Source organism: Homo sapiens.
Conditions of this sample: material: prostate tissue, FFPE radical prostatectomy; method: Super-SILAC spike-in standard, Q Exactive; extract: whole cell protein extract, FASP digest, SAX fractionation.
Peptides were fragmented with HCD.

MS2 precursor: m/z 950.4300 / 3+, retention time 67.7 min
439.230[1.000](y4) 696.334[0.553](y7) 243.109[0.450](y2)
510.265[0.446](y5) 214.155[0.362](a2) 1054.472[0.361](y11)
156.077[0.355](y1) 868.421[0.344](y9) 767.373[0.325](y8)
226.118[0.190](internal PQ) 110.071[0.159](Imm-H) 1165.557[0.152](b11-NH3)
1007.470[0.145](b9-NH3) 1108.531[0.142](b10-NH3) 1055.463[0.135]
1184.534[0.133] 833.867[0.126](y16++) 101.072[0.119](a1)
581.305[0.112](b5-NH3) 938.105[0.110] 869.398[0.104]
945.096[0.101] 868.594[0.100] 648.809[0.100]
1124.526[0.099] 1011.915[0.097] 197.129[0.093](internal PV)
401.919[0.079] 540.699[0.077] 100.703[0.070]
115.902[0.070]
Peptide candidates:
1) QIAERPAEETGPQEEEGETAGEAPVSH via the M+1 peak	45%
2) Q(+0.98)IAERPAEETGPQEEEGETAGEAPVSH	35%
3) QIAERPAEETGPQ(+0.98)EEEGETAGEAPVSH	5%
Protein's organism: Homo sapiens